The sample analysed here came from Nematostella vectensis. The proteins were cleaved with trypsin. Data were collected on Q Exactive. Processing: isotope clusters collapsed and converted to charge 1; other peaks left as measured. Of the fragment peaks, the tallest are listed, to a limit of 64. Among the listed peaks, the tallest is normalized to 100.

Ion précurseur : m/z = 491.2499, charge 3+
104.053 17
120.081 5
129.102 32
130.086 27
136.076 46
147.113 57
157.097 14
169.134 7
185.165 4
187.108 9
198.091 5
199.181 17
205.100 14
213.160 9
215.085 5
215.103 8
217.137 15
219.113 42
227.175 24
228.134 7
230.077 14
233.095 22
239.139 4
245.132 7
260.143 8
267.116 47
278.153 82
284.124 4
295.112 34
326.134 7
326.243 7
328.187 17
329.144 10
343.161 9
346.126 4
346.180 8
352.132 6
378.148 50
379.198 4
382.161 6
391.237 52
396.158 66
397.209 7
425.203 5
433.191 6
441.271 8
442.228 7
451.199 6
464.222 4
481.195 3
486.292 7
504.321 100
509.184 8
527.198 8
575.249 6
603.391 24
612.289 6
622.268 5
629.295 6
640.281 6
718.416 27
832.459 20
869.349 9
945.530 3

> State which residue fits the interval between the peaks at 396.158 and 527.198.
The gap comes to 131.040. The residue that fits is methionine (M), residue mass 131.040.

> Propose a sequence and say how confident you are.
YMTMLNDVLLMK [99%]

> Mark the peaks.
{"imm. M": 104.053, "y1-H2O": 129.102, "y1-NH3": 130.086, "imm. Y": 136.076, "y1": 147.113, "int(VL-CO)": 185.165, "int(DV-CO)": 187.108, "int(LL-CO)": 199.181, "int(MT-CO)": 205.100, "int(VL)": 213.160, "int(MT-H2O)": 215.085, "int(DV)": 215.103, "int(ML-CO)": 217.137, "int(LL)": 227.175, "int(LN)": 228.134, "int(ND)": 230.077, "int(MT)": 233.095, "int(ML)": 245.132, "y2-H2O": 260.143, "a2": 267.116, "y2": 278.153, "b2": 295.112, "int(VLL)": 326.243, "int(DVL)": 328.187, "int(NDV)": 329.144, "int(LND)": 343.161, "int(TML)": 346.180, "b3-H2O": 378.148, "y3": 391.237, "b3": 396.158, "int(DVLL)": 441.271, "int(LNDV)": 442.228, "y4": 504.321, "b4-H2O": 509.184, "b4": 527.198, "y5": 603.391, "a5": 612.289, "b5-H2O": 622.268, "b5": 640.281, "y6": 718.416, "y7": 832.459, "b7": 869.349}

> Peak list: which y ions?
y1, y2, y3, y4, y5, y6 and y7.